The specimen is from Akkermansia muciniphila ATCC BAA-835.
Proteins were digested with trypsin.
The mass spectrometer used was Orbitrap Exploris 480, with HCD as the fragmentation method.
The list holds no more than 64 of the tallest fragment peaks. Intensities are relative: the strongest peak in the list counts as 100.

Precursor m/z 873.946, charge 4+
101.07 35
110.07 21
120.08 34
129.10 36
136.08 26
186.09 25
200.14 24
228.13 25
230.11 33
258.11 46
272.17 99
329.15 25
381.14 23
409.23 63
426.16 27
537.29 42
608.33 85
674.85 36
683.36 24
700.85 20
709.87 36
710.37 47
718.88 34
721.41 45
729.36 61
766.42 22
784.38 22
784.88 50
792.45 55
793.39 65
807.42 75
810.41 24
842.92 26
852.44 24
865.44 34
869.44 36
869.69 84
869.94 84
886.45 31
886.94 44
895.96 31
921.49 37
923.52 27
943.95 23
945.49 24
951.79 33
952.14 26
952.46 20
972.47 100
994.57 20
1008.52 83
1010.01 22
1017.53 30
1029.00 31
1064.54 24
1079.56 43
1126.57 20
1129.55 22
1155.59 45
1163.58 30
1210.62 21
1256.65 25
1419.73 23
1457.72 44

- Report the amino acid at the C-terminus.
  R, that is, arginine.

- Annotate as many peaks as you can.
  101.07 a1 | 110.07 Imm-H | 120.08 Imm-F | 186.09 AN internal | 200.14 NL-CO internal | 228.13 NL internal | 230.11 a2 | 258.11 b2 | 272.17 y2 | 329.15 b3 | 409.23 y3 | 426.16 b4-NH3 | 537.29 y4 | 608.33 y5 | 674.85 b12-NH3(2+) | 683.36 b12(2+) | 700.85 y13(2+) | 709.87 b13-H2O(2+) | 710.37 b13-NH3(2+) | 718.88 b13(2+) | 721.41 y6 | 729.36 y14(2+) | 766.42 b14-H2O(2+) | 784.38 y15-H2O(2+) | 784.88 y15-NH3(2+) | 792.45 y7 | 793.39 y15(2+) | 842.92 y16(2+) | 852.44 b16-H2O(2+) | 869.44 prec-H2O(4+) | 869.69 prec-NH3(4+) | 869.94 prec-NH3(4+)+i | 886.45 y17(2+) | 886.94 y17(2+)+i | 895.96 b17-H2O(2+) | 921.49 y8 | 943.95 y18(2+) | 945.49 b18-H2O(2+) | 972.47 y19(2+) | 1008.52 y9 | 1010.01 b19-NH3(2+) | 1017.53 y29(3+) | 1029.00 y20(2+) | 1064.54 y21(2+) | 1155.59 y10 | 1256.65 y11 | 1419.73 b13-NH3 | 1457.72 y14

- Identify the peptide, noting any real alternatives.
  {"QEANPNLRVTIEALGDSVQGGSTFSEALAQHPR": "99%"}

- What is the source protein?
  Type II secretion system protein (Amuc_1584, B2ULL7), residues 106 to 138.

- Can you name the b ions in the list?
  b2, b3, b12 and b13.

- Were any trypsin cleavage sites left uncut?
  missed=1; after R8.

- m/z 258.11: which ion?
  m/z: 258.11 | Ion: b2 | Description: the first 2 residues (QE), charge 1+